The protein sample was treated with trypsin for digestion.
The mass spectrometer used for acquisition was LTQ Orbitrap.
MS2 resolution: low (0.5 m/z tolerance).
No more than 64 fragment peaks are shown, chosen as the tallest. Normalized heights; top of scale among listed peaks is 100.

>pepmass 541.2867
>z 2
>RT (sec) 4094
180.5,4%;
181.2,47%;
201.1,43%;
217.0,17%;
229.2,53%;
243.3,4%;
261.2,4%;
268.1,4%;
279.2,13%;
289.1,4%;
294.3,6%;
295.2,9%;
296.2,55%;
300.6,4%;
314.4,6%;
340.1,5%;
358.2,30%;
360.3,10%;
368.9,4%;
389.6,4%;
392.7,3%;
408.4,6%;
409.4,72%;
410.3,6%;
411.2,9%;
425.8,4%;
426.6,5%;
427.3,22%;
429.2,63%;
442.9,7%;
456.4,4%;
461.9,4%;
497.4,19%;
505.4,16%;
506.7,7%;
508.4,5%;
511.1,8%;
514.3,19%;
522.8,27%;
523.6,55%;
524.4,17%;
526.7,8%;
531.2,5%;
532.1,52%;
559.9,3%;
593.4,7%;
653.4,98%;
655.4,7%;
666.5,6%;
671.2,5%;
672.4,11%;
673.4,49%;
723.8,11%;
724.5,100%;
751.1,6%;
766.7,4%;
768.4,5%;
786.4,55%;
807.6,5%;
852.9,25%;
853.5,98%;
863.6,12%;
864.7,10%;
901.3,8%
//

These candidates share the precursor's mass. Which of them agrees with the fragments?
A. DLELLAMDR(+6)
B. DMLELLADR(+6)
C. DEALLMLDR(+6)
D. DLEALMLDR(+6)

The peptide is DLEALMLDR(+6) (D). The b and y ion matches total 10 for A, 6 for B, 9 for C and 13 for D.

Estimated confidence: 0.99
Ions assigned: 181.2 = y1 | 296.2 = y2 | 409.4 = y3 | 653.4 = y5 | 724.5 = y6 | 853.5 = y7 | 427.3 = y7++ | 229.2 = b2 | 358.2 = b3 | 429.2 = b4 | 673.4 = b6 | 786.4 = b7 | 901.3 = b8 | 279.2 = y2-NH3 | 340.1 = b3-H2O | 411.2 = b4-H2O | 655.4 = b6-H2O | 768.4 = b7-H2O | 201.1 = a2 | 514.3 = a5 | 532.1 = prec-H2O++ | 410.3 = y3 13C